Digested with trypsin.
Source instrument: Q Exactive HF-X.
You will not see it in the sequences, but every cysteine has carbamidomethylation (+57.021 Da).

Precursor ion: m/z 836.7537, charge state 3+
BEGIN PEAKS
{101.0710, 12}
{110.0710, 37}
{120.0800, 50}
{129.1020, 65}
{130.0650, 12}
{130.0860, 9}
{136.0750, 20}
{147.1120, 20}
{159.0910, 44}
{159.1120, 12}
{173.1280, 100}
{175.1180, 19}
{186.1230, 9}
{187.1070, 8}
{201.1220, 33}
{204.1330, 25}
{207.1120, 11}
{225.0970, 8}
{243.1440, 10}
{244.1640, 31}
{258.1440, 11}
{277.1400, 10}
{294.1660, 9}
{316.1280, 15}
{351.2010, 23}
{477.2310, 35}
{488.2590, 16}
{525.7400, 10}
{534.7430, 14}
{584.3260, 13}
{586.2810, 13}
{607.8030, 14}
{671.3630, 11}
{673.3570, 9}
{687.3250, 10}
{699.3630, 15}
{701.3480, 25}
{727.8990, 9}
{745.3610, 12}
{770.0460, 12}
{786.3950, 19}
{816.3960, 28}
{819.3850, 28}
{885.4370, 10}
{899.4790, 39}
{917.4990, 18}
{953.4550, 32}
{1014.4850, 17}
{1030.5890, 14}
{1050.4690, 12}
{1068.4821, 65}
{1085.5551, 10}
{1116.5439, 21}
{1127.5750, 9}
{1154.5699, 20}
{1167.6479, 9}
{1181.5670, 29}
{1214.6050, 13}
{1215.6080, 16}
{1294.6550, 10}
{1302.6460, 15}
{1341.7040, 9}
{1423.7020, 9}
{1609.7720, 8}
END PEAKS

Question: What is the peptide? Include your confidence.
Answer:
1) TVGGKEDVIWELLN(+0.98)HAQEHFGK (99%)

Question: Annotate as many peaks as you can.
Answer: 147.1120 y1+; 204.1330 y2+; 351.2010 y3+; 488.2590 y4+; 745.3610 y6+; 816.3960 y7+; 953.4550 y8+; 477.2310 y8++; 1068.4821 y9+; 534.7430 y9++; 1181.5670 y10+; 1294.6550 y11+; 1423.7020 y12+; 1609.7720 y13+; 1154.5699 y20++; 770.0460 y20+++; 201.1220 b2+; 258.1440 b3+; 687.3250 b7+; 786.3950 b8+; 899.4790 b9+; 1085.5551 b10+; 1214.6050 b11+; 607.8030 b11++; 129.1020 y1-H2O+; 130.0860 y1-NH3+; 186.1230 y2-H2O+; 187.1070 y2-NH3+; 1050.4690 y9-H2O+; 525.7400 y9-H2O++; 173.1280 a2+; 243.1440 internal GGK; 316.1280 internal WE; 101.0710 Imm-Q; 110.0710 Imm-H; 120.0800 Imm-F; 159.0910 Imm-W; 1215.6080 b11+ iso1